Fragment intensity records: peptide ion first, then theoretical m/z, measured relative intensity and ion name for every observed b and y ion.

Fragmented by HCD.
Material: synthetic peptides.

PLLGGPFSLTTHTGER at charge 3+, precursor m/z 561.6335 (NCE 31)
175.119 100 y1
211.144 91 b2
304.162 4 y2
324.228 14 b3
361.183 38 y3
381.250 3 b4
401.196 11 y7++
438.271 9 b5
462.231 42 y4
501.254 25 y9++
574.788 10 y10++
599.290 21 y5
623.315 26 y11++
651.826 32 y12++
661.859 4 b13++
680.336 51 y13++
690.370 2 b14++
700.337 33 y6
736.878 50 y14++
769.424 4 b8
793.420 8 y15++
801.385 64 y7
914.469 37 y8
1001.501 21 y9
1084.604 2 b11
1148.569 8 y10

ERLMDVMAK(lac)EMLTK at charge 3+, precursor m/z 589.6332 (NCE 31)
147.113 66 y1
248.160 32 y2
311.167 3 y5++
361.245 10 y3
372.689 1 b6++
411.225 20 y6++
473.728 7 b8++
492.285 27 y4
512.264 4 y8++
530.276 6 b4
621.328 35 y5
645.302 75 b5
703.827 4 b11++
741.374 2 y12++
744.371 100 b6
810.893 1 b13++
821.444 37 y6
875.411 21 b7
892.481 52 y7
946.448 19 b8
1023.521 8 y8
1275.607 1 b10
1519.732 2 b12

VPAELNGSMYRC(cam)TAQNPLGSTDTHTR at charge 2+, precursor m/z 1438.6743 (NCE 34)
175.119 46 y1
197.128 31 b2
397.208 100 b4
510.292 26 b5

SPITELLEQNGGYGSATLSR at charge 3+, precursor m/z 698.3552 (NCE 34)
175.119 29 y1
185.092 11 b2
262.151 14 y2
298.176 8 b3
375.235 7 y3
399.224 5 b4
476.283 16 y4
528.266 15 b5
547.320 17 y5
634.352 23 y6
641.350 27 b6
691.373 100 y7
754.435 16 b7
854.437 32 y8
883.477 8 b8
911.458 22 y9
968.480 30 y10
1011.536 4 b9
1082.522 15 y11
1210.581 2 y12
1239.622 53 b12

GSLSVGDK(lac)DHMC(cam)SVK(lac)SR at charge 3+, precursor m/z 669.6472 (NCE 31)
145.061 40 b2
175.119 65 y1
258.145 67 b3
262.151 32 y2
345.177 72 b4
404.703 1 y6++
444.245 50 b5
462.267 45 y3
501.267 1 b6
534.751 2 b10++
561.336 18 y4
600.272 1 b11++
616.294 5 b7
648.367 65 y5
753.837 5 y11++
773.337 1 b14++
782.348 100 y12++
808.398 1 y6
831.882 6 y13++
875.398 3 y14++
1359.567 3 b12
1446.599 6 b13
1545.667 3 b14

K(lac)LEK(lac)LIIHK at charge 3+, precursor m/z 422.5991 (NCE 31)
147.113 100 y1
222.129 3 b3++
255.674 9 y4++
284.172 37 y2
314.207 30 b2
322.187 18 b4++
397.256 44 y3
443.250 46 b3
476.795 3 y7++
510.340 34 y4
533.337 23 y8++
560.342 2 b8++
623.424 13 y5
643.366 45 b4
756.450 13 b5
823.540 5 y6
869.534 1 b6
952.583 2 y7
982.618 1 b7

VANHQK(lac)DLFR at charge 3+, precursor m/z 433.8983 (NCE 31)
171.113 29 b2
175.119 72 y1
275.653 1 y4++
285.156 6 b3
322.187 19 y2
375.711 5 y5++
422.215 2 b4
435.271 48 y3
439.740 1 y6++
508.270 65 y7++
550.298 37 y4
565.291 53 y8++
600.810 100 y9++
750.414 27 y5
878.473 33 y6
1015.532 4 y7
1129.575 1 y8

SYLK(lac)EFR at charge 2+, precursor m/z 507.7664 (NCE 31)
175.119 20 y1
251.103 46 b2
322.187 31 y2
326.177 3 y4++
364.187 2 b3
382.719 17 y5++
451.230 27 y3
464.250 1 y6++
564.303 3 b4
651.346 67 y4
693.345 1 b5
764.430 100 y5
927.493 3 y6

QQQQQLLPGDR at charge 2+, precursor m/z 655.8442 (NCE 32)
175.119 39 y1
257.124 25 b2
279.156 1 y5++
290.146 2 y2
347.167 5 y3
385.183 17 b3
444.220 100 y4
513.242 7 b4
557.304 26 y5
641.300 2 b5
670.388 19 y6
754.384 8 b6
798.447 7 y7
926.505 12 y8
1054.564 16 y9

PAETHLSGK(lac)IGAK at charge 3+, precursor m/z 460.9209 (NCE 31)
147.113 78 y1
169.097 25 b2
218.150 13 y2
268.627 46 b5++
275.171 31 y3
298.140 6 b3
366.716 2 y7++
368.685 11 b7++
388.255 30 y4
397.196 2 b8++
423.258 15 y8++
491.788 21 y9++
497.254 21 b9++
536.246 44 b5
542.311 24 y10++
553.796 1 b10++
582.306 9 b11++
606.833 13 y11++
642.351 56 y12++
645.393 31 y6
649.330 5 b6
732.425 100 y7
736.362 5 b7
845.509 33 y8
982.568 5 y9
993.500 3 b9
1083.616 1 y10

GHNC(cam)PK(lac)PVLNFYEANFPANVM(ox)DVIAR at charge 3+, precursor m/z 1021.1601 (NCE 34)
175.119 43 y1
195.088 26 b2
246.156 20 y2
309.131 13 b3
359.240 17 y3
458.309 54 y4
551.290 22 y10++
573.336 14 y5
720.371 19 y6
766.330 3 b6
819.439 8 y7
933.482 22 y8
1004.519 15 y9
1101.572 100 y10
1248.633 12 y21++
1248.641 12 y11
1362.683 11 y12
1433.721 6 y13
1562.763 5 y14

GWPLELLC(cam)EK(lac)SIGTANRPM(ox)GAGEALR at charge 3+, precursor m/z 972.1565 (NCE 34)
175.119 48 y1
244.108 100 b2
288.203 6 y2
341.161 30 b3
359.240 32 y3
454.245 5 b4
459.229 5 y9++
537.280 7 y10++
545.304 6 y5
583.287 14 b5
594.301 6 y11++
629.820 12 y12++
673.363 13 y7
680.344 17 y13++
696.372 14 b6
708.854 78 y14++
765.396 27 y15++
808.912 81 y16++
828.919 4 b14++
864.437 4 b15++
908.970 50 y17++
917.451 17 y9
1098.529 7 b9
1385.677 10 b11